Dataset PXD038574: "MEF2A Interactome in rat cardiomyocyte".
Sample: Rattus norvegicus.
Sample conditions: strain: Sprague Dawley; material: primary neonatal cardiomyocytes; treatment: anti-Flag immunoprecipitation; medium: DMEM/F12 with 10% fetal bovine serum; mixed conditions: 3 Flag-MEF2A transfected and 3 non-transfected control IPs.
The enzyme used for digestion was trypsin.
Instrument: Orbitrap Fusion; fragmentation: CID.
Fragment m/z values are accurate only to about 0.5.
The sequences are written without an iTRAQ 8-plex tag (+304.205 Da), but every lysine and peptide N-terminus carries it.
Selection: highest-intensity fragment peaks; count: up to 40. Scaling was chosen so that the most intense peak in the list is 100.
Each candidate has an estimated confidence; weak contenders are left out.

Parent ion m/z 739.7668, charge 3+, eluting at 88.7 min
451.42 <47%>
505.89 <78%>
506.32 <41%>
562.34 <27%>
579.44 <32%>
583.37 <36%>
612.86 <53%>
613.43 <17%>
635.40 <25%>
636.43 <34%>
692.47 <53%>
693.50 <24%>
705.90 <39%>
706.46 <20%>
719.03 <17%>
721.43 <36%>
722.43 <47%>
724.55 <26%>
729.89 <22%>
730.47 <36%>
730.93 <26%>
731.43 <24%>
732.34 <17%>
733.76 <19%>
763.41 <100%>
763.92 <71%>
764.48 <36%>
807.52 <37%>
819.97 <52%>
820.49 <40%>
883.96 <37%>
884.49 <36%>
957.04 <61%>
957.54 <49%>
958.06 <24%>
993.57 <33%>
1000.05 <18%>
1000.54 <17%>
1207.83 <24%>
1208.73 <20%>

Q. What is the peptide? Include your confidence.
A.
- KSADTLWDIQK	0.99

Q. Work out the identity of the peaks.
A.
451.42 y1+
579.44 y2+
692.47 y3+
807.52 y4+
993.57 y5+
505.89 b4++
612.86 b6++
705.90 b7++
763.41 b8++
819.97 b9++
883.96 b10++
562.34 y2-NH3+
1207.83 y7+ or b6-NH3+
733.76 prec-H2O+++
693.50 y3+ M+1

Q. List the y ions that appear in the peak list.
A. y1, y2, y3, y4 and y5.

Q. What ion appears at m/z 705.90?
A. For m/z 705.90, the assignment is b7++: the first 7 residues (KSADTLW), charge 2+.

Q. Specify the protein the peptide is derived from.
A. L-lactate dehydrogenase B chain (Ldhb, P42123), residues 319 to 329.